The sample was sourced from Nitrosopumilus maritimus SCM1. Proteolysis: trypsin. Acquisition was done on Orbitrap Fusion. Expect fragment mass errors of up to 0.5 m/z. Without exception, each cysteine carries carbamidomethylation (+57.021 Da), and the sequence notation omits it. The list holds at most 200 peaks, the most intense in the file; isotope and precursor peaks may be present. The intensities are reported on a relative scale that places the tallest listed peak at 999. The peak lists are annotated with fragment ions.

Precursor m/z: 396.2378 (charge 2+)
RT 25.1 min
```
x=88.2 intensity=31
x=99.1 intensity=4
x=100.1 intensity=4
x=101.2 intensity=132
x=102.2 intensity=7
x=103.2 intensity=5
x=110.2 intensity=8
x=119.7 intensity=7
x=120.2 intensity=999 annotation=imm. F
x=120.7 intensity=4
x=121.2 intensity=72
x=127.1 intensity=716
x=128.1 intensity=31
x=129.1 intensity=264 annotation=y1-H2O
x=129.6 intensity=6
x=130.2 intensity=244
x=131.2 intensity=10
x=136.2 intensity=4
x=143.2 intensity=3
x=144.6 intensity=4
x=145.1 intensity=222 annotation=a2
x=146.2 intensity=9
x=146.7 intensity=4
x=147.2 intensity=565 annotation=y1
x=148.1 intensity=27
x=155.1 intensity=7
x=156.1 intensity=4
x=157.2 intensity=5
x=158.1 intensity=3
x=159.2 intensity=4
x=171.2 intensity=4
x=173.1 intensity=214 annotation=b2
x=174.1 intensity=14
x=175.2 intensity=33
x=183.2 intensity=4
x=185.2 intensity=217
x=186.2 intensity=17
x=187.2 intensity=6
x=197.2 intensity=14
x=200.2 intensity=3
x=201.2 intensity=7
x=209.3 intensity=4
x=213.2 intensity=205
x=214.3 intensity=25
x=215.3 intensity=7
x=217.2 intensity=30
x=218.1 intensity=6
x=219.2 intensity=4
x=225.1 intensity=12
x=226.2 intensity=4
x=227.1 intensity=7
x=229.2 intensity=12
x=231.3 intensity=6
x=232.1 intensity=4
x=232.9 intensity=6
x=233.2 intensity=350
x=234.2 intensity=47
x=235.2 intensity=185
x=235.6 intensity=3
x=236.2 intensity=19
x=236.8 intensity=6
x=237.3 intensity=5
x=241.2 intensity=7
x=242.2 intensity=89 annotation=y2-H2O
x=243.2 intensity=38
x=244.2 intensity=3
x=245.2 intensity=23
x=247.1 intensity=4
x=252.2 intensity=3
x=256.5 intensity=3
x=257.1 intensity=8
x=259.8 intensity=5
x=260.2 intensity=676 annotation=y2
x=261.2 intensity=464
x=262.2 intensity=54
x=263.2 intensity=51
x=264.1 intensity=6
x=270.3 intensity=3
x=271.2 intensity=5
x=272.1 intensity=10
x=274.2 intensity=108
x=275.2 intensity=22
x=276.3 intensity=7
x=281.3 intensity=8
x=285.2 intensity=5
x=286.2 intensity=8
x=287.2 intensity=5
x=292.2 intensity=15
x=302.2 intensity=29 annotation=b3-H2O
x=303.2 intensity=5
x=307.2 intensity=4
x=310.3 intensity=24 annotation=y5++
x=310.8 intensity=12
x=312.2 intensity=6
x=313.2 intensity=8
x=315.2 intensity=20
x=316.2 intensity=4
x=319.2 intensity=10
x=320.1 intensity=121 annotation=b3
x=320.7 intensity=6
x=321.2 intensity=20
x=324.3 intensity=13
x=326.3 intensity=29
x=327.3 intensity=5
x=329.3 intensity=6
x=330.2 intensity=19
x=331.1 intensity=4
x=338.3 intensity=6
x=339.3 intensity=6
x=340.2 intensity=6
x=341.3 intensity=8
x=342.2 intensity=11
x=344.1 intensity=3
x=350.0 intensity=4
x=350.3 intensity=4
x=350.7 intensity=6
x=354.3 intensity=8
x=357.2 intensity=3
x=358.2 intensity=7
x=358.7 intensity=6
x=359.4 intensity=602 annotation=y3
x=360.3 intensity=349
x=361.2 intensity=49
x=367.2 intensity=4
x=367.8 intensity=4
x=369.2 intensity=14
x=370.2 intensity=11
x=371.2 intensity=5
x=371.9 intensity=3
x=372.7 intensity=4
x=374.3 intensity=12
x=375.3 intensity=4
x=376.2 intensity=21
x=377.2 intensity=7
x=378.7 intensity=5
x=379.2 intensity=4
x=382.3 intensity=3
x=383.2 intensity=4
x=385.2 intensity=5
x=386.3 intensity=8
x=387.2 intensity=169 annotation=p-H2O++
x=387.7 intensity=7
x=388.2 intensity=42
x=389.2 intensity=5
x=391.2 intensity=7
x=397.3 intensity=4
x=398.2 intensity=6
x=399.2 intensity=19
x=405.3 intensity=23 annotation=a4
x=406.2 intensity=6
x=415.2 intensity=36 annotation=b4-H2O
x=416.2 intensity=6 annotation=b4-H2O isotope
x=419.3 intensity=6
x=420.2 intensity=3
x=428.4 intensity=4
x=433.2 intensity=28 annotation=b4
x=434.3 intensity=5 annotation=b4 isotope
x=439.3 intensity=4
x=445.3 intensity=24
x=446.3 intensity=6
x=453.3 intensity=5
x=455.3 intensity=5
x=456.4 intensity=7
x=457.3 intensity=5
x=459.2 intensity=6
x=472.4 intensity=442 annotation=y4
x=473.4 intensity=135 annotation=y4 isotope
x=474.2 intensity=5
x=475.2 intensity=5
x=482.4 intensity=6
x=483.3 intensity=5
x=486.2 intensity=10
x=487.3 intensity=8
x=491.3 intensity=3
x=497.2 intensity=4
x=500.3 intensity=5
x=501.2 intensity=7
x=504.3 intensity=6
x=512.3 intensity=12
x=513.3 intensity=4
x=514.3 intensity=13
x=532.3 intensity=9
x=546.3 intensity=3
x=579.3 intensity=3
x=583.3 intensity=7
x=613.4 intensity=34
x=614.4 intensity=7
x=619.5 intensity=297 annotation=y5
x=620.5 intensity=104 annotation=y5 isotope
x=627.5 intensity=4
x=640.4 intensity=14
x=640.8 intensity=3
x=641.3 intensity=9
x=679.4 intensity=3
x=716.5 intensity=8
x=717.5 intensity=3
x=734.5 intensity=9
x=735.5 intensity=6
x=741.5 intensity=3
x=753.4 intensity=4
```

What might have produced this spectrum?
GDFIVLK
Estimated probability: 99%

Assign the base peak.
m/z 120.2 corresponds to imm. F, i.e. the immonium ion of phenylalanine.